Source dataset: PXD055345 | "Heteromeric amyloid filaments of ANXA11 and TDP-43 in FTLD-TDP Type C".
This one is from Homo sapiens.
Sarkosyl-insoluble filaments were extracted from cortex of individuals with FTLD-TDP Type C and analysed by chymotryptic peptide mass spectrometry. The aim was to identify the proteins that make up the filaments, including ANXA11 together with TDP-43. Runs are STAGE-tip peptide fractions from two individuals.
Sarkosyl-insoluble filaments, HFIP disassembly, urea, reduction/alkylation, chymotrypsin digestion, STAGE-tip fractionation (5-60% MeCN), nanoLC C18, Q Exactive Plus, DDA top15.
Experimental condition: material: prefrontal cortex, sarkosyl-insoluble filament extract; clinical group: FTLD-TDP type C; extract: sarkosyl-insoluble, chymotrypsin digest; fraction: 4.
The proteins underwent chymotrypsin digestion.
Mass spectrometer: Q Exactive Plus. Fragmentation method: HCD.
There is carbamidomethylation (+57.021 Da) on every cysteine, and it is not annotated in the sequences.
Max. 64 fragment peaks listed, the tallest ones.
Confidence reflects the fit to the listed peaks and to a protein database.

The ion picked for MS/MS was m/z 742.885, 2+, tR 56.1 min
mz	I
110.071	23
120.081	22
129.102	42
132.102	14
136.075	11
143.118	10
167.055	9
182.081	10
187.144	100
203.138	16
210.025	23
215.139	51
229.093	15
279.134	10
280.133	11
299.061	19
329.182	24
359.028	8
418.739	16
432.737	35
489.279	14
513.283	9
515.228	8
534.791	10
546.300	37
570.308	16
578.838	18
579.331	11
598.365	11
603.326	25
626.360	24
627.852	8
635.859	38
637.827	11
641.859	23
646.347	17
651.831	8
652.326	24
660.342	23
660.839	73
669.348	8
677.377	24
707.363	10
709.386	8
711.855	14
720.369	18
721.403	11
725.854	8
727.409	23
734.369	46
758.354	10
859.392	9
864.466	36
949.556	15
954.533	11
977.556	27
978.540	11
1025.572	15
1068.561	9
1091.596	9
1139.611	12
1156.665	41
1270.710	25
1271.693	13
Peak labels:
- 280.133: y2
- 758.354: y6
- 707.363: y12²⁺
- 513.283: b5
- 626.360: b6
- 727.409: b7
- 864.466: b8
- 432.737: b8²⁺
- 977.556: b9
- 489.279: b9²⁺
- 1091.596: b10
- 546.300: b10²⁺
- 603.326: b11²⁺
- 660.342: b12²⁺
- 651.831: b12-NH3²⁺
- 143.118: a2
- 598.365: a6
- 949.556: a9
- 734.369: precursor-NH3²⁺
- 110.071: imm. H
- 120.081: imm. F
Likeliest peptide: AVDRAITHLNNNF
Assignment confidence: 0.99
PTMs: none
Theoretical neutral mass: 1483.7532 Da
Bonds covered: 9 of 12
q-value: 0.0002
Protein: Heterogeneous nuclear ribonucleoprotein L (HNRNPL, P14866)